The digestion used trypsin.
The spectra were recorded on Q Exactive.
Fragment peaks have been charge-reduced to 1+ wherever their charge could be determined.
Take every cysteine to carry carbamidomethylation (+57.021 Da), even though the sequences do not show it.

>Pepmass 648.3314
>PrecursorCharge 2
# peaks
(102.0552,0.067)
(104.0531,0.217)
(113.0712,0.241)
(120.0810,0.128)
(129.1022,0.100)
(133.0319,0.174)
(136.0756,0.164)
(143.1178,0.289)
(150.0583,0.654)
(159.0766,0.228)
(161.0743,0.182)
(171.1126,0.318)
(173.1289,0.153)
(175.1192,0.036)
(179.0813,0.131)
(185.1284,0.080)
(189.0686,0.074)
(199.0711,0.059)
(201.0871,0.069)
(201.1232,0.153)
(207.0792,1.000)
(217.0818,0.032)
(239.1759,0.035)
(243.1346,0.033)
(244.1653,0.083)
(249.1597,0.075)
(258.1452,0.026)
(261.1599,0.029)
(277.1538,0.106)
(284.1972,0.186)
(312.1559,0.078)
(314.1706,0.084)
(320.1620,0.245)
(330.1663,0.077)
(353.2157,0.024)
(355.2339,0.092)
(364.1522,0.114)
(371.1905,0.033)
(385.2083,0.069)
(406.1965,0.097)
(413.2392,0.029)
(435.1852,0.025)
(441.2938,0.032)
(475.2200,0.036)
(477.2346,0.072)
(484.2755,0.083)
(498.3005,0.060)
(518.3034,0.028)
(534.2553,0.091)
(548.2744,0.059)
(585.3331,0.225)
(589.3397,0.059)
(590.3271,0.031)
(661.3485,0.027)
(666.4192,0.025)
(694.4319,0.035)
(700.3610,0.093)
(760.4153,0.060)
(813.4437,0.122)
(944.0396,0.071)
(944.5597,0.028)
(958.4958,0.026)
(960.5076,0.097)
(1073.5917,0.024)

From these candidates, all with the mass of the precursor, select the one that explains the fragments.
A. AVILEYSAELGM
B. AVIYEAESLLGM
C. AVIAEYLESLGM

The answer is AVIAEYLESLGM, option C.

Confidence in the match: 0.99
What each peak is:
150.0583	y1
207.0792	y2
320.1620	y3
171.1126	b2
284.1972	b3
355.2339	b4
484.2755	b5
760.4153	b7
189.0686	y2-H2O
958.4958	b9-H2O
143.1178	a2
173.1289	SL-CO internal
185.1284	IA internal
199.0711	ES-H2O internal
201.0871	AE internal
201.1232	SL internal
217.0818	ES internal
243.1346	LE internal
249.1597	YL-CO internal
258.1452	SLG internal
277.1538	YL internal
312.1559	LES-H2O internal
314.1706	IAE internal
330.1663	LES internal
364.1522	AEY internal
406.1965	EYL internal
413.2392	VIAE internal
477.2346	IAEY internal
102.0552	imm E
104.0531	imm M
136.0756	imm Y